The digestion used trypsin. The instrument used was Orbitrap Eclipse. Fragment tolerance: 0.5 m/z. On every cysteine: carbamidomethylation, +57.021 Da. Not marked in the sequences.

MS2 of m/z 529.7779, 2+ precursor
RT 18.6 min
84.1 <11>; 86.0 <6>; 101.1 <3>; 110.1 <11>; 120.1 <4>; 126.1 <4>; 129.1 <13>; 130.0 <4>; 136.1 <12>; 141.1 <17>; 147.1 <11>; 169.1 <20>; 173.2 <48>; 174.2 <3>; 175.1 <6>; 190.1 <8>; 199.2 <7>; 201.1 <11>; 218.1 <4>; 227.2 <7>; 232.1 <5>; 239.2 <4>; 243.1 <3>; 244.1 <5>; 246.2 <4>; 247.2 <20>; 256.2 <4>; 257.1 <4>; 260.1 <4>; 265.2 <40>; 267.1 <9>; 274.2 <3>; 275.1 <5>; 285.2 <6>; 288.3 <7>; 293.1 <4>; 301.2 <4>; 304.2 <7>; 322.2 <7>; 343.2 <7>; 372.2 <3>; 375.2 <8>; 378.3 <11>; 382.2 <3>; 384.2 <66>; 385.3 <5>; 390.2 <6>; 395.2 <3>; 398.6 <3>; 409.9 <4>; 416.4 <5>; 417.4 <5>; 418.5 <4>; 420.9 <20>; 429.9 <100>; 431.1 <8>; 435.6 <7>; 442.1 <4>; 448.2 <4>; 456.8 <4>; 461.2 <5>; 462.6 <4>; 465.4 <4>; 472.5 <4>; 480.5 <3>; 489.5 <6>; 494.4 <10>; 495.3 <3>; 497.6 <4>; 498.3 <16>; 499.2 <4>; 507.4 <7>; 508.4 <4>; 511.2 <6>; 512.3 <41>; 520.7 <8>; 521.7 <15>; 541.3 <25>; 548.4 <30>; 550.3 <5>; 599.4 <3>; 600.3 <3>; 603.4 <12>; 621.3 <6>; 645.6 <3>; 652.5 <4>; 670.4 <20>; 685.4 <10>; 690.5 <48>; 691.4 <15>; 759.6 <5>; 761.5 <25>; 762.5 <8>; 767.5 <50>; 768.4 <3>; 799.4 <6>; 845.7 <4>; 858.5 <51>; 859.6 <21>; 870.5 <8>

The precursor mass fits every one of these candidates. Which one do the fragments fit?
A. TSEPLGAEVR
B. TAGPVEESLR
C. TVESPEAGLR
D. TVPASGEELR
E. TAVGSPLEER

Answer: D
How many b and y ions does each candidate match? 5 for A, 4 for B, 7 for C, 9 for D and 5 for E.

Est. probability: 0.90
Fragment matches: a2 = 173.2; y1 = 175.1; b2 = 201.1; y2 = 288.3; y3 = 417.4; y8-H2O++ = 420.9; y8++ = 429.9; precursor-H2O++ = 520.7; y5 = 603.4; y6 = 690.5; y6 iso1 = 691.4; y7 = 761.5; y7 iso1 = 762.5; y8 = 858.5; y8 iso1 = 859.6